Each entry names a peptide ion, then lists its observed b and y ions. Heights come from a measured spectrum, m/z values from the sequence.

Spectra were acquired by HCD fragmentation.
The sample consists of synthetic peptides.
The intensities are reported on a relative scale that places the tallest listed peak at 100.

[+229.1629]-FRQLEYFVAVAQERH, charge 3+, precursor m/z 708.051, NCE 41
-----
156.077(75) y1
267.173(18) b2(2+)
312.178(18) y2
320.662(3) y5(2+)
331.203(13) b3(2+)
377.239(7) b1
387.745(10) b4(2+)
441.220(5) y3
452.266(100) b5(2+)
533.340(11) b2
533.798(76) b6(2+)
569.279(10) y4
607.332(93) b7(2+)
640.316(41) y5
656.866(62) b8(2+)
661.398(3) b3
692.385(62) b9(2+)
739.385(22) y6
741.919(15) b10(2+)
774.482(4) b4
777.438(7) b11(2+)
810.422(45) y7
903.525(33) b5
905.988(3) b13(2+)
909.490(22) y8
1056.558(11) y9
1066.588(17) b6
1213.657(13) b7
1219.622(5) y10
1312.725(3) b8
1383.762(6) b9
-----

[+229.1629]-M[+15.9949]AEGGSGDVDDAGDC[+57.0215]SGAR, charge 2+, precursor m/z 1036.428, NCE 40
-----
175.119(27) y1
246.156(4) y2
303.178(8) y3
377.206(9) b1
390.210(10) y4
448.243(3) b2
550.240(100) y5
577.285(3) b3
634.307(2) b4
665.267(6) y6
722.289(7) y7
793.326(98) y8
908.353(53) y9
950.409(6) b8
1023.380(6) y10
1122.448(31) y11
1237.475(3) y12
1279.531(2) b11
1294.496(10) y13
1381.528(5) y14
1438.550(4) y15
1495.571(13) y16
1624.614(4) y17
1695.651(6) y18
-----

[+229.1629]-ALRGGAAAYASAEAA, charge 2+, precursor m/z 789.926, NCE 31
-----
161.092(4) y2
301.207(2) b1
361.172(1) y4
449.277(3) b8(2+)
530.809(6) b9(2+)
609.843(21) b11(2+)
645.362(1) b12(2+)
709.883(100) b13(2+)
745.402(53) b14(2+)
826.510(1) b7
897.547(3) b8
1060.610(4) b9
1218.679(4) b11
1418.759(1) b13
-----

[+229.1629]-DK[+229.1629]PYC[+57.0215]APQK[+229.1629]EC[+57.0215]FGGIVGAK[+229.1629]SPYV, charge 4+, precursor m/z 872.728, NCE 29
-----
281.150(7) y2
345.197(19) b1
351.731(16) b2(2+)
378.202(24) y3
400.258(3) b3(2+)
465.234(12) y4
475.779(9) y7(2+)
481.789(11) b4(2+)
525.313(14) y8(2+)
561.805(31) b5(2+)
592.674(7) b9(3+)
597.323(48) b6(2+)
635.688(12) b10(3+)
645.849(2) b7(2+)
689.032(18) b11(3+)
702.455(6) b2
709.879(4) b8(2+)
738.055(18) b12(3+)
757.062(11) b13(3+)
765.757(3) y17(3+)
776.069(76) b14(3+)
813.764(100) b15(3+)
822.492(16) y5
846.787(80) b16(3+)
865.794(27) b17(3+)
888.508(4) b9(2+)
889.473(15) b18(3+)
893.529(11) y6
950.551(63) y7
953.029(5) b10(2+)
962.571(2) b4
1008.559(23) b19(3+)
1033.044(4) b11(2+)
1035.577(2) y15(2+)
1037.569(24) b20(3+)
1048.571(16) y22(3+)
1049.619(30) y8
1106.578(5) b12(2+)
1135.089(4) b13(2+)
1148.132(21) y17(2+)
1162.703(3) y9
1163.600(14) b14(2+)
1183.651(4) y18(2+)
1193.639(5) b6
1220.142(14) b15(2+)
1263.666(3) y19(2+)
1269.676(7) b16(2+)
1276.746(6) y11
1298.187(2) b17(2+)
1333.706(2) b18(2+)
1393.724(3) y21(2+)
1423.815(2) y12
-----

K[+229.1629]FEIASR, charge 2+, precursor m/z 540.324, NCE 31
-----
175.119(57) y1
262.151(5) y2
333.188(6) y3
374.234(8) b4(2+)
409.752(5) b5(2+)
446.272(61) y4
453.268(2) b6(2+)
505.334(16) b2
634.376(100) b3
722.383(3) y6
747.460(37) b4
818.497(41) b5
905.529(36) b6
-----